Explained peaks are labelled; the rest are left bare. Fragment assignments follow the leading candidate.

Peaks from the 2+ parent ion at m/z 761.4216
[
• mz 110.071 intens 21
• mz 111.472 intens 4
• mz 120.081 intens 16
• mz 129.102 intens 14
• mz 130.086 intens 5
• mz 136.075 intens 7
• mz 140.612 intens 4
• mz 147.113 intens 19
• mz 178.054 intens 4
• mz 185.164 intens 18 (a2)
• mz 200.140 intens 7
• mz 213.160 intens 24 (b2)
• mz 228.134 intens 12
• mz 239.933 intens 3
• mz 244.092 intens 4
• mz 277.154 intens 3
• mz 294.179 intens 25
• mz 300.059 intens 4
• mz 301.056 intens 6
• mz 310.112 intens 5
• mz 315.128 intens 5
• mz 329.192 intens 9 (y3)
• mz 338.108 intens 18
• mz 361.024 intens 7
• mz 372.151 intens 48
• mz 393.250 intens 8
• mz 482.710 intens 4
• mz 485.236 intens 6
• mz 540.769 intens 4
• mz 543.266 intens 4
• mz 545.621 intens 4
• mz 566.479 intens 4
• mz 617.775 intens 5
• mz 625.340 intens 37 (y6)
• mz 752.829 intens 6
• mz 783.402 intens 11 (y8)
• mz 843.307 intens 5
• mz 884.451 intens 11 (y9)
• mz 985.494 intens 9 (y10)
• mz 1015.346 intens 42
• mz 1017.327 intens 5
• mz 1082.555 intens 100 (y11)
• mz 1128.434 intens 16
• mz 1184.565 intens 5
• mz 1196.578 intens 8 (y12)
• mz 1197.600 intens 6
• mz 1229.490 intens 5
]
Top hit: LVLNPTTSAPAQPGR
Est. probability: 99%
Modified residues: none
Molecular formula: C66H112N20O21
Calculated mass: 1520.8311 Da
Error: -1.6 ppm
Intensity explained: 38%
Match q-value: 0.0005
Protein: Hypothetical lipoprotein (Fjoh_2433, A5FH58)

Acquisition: This sample is of Flavobacterium johnsoniae origin. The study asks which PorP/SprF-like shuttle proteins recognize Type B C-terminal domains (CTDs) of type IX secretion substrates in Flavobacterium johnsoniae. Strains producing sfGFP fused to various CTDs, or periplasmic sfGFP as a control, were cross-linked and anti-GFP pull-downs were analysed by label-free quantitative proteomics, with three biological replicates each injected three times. Experimental condition: strain: CJ1827 (streptomycin-resistant derivative of ATCC 17061); material: cell lysate; medium: Casitone Yeast Extract (CYE); extract: anti-GFP co-immunoprecipitation after DSSO cross-linking. The protease used was trypsin. The mass spectrometer used for acquisition was Q Exactive Plus. Note that fragments of known charge are reported as if singly charged.